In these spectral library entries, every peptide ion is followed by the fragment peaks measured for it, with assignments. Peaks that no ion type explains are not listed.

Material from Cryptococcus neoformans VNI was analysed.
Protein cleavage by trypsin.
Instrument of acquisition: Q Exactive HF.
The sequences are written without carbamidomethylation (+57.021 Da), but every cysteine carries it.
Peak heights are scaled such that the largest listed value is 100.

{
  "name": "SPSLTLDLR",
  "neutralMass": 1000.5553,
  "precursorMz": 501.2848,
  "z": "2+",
  "Mz": [60.045, 70.066, 74.061, 86.097, 88.040, 157.097, 173.128, 175.119, 185.092, 197.128, 201.123, 215.139, 254.113, 272.124, 288.203, 357.213, 367.198, 385.208, 400.237, 403.230, 448.764, 457.769, 468.245, 486.254, 492.279, 516.314, 617.361, 627.334, 714.368, 730.445, 817.477],
  "abundance": [16, 55, 4, 100, 6, 53, 16, 10, 55, 6, 13, 4, 17, 17, 68, 7, 11, 7, 14, 10, 3, 22, 4, 4, 6, 13, 47, 3, 4, 10, 16],
  "annotation": ["a1", "Imm-P", "Imm-T", "Imm-L/I", "Imm-D", "a2", "internal SL-CO", "y1", "b2", "internal LT-H2O", "internal SL", "internal LT", "b3-H2O", "b3", "y2", "y6-NH3(2+)", "b4-H2O", "b4", "y7-H2O(2+)", "y3", "y8-H2O(2+)", "y8(2+)", "b5-H2O", "b5", "parent-H2O(2+)", "y4", "y5", "internal PSLTLD", "b7", "y6", "y7"]
}
Estimated confidence: 99%

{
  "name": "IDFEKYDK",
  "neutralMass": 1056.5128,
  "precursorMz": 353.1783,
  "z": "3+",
  "Mz": [84.081, 86.097, 88.040, 102.055, 120.081, 129.102, 130.087, 136.076, 147.113, 201.123, 229.118, 235.108, 249.124, 262.140, 263.103, 277.118, 392.145, 407.193, 415.208, 425.203, 463.716, 464.211, 472.721, 535.288, 553.297, 664.328, 682.341],
  "abundance": [10, 100, 2, 1, 11, 13, 6, 1, 9, 4, 3, 27, 2, 3, 6, 2, 1, 2, 7, 7, 2, 1, 11, 1, 5, 2, 7],
  "annotation": ["Imm-K-NH3", "Imm-L/I", "Imm-D", "Imm-E", "Imm-F", "y1-H2O", "y1-NH3", "Imm-Y", "y1", "a2", "b2", "internal DF-CO", "internal FE-CO", "y2", "internal DF", "internal FE", "internal DFE", "y3-H2O", "y6(2+)", "y3", "y7-H2O(2+)", "y7-NH3(2+)", "y7(2+)", "y4-H2O", "y4", "y5-H2O", "y5"]
}
Estimated confidence: 99%

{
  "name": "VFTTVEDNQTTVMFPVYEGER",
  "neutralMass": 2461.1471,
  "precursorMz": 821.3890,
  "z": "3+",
  "Mz": [70.066, 72.081, 74.061, 84.045, 101.071, 104.053, 120.081, 136.076, 169.133, 173.128, 175.119, 185.092, 197.128, 201.123, 203.102, 203.121, 219.149, 229.117, 231.116, 247.144, 249.123, 251.121, 279.115, 304.161, 332.162, 348.191, 361.182, 425.207, 431.228, 449.238, 490.226, 498.739, 520.313, 530.296, 548.308, 653.291, 752.355, 849.409],
  "abundance": [14, 100, 9, 4, 4, 43, 80, 9, 14, 4, 6, 4, 8, 6, 3, 4, 28, 3, 4, 28, 3, 11, 5, 3, 4, 10, 8, 30, 8, 3, 4, 11, 4, 9, 11, 11, 5, 35],
  "annotation": ["Imm-P", "Imm-V", "Imm-T", "Imm-E-H2O", "Imm-Q", "Imm-M", "Imm-F", "Imm-Y", "internal PV-CO", "internal TV-CO", "y1", "internal TT-H2O", "internal PV", "internal TV", "internal TT", "internal VM-CO", "a2", "internal VE", "internal VM", "b2", "internal FT", "internal MF-CO", "internal MF", "y2", "internal TVM", "b3", "y3", "y7(2+)", "b4-H2O", "b4", "y4", "y8(2+)", "a5", "b5-H2O", "b5", "y5", "y6", "y7"]
}
Estimated confidence: 99%

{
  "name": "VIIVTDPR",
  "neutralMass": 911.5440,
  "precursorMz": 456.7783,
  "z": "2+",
  "Mz": [70.066, 72.081, 74.061, 86.097, 175.119, 185.165, 199.180, 213.159, 227.175, 255.145, 272.171, 326.243, 350.702, 397.317, 425.311, 429.233, 488.245, 587.314, 700.398],
  "abundance": [5, 27, 1, 58, 5, 97, 3, 67, 2, 1, 100, 14, 1, 1, 2, 3, 10, 18, 30],
  "annotation": ["Imm-P", "Imm-V", "Imm-T", "Imm-L/I", "y1", "a2", "internal II-CO", "b2", "internal II", "y2-NH3", "y2", "b3", "y6(2+)", "a4", "b4", "internal IVTD", "y4", "y5", "y6"]
}
Estimated confidence: 99%

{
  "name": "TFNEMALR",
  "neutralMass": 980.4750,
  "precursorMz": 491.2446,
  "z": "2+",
  "Mz": [74.061, 84.045, 86.097, 87.056, 104.053, 120.081, 157.133, 175.119, 185.128, 216.098, 221.128, 231.113, 244.092, 249.123, 262.118, 288.203, 345.155, 359.239, 363.166, 440.720, 619.322, 716.337, 733.365],
  "abundance": [11, 2, 7, 6, 1, 10, 2, 6, 1, 2, 100, 1, 3, 22, 2, 3, 1, 8, 2, 1, 11, 3, 38],
  "annotation": ["a1", "Imm-E-H2O", "Imm-L/I", "Imm-N", "Imm-M", "Imm-F", "internal AL-CO", "y1", "internal AL", "internal NE-CO", "a2", "b2-H2O", "internal NE", "b2", "internal FN", "y2", "b3-H2O", "y3", "b3", "y7(2+)", "y5", "y6-NH3", "y6"]
}
Estimated confidence: 99%